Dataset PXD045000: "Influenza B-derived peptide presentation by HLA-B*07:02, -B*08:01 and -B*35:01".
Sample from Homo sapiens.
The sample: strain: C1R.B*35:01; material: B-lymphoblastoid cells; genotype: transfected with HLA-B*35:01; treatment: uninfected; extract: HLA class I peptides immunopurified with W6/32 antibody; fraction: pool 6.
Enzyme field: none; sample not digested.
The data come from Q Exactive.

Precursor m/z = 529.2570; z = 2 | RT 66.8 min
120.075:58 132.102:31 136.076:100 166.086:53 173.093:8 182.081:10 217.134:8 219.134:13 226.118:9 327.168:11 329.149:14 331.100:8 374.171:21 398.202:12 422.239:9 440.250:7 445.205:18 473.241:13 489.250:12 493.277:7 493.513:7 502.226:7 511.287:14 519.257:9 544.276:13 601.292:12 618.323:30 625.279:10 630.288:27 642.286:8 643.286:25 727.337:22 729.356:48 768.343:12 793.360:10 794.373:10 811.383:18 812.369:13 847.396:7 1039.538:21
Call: VPFEAGQYF
Conf.: 99%
Theoretical neutral mass: 1056.4916 Da; Error: +7.4 ppm; Explained intensity: 44%; Cleavages seen: 5 of 8; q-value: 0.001; Source protein: Cytochrome c oxidase assembly protein COX11, mitochondrial (COX11, Q9Y6N1); Protein positions: 204-212
Fragment ions:
m/z 166.086: y1
m/z 329.149: y2
m/z 473.241: b4
m/z 544.276: b5
m/z 601.292: b6
m/z 729.356: b7
m/z 374.171: PFE internal
m/z 445.205: PFEA internal
m/z 502.226: PFEAG internal
m/z 630.288: PFEAGQ internal
m/z 136.076: imm Y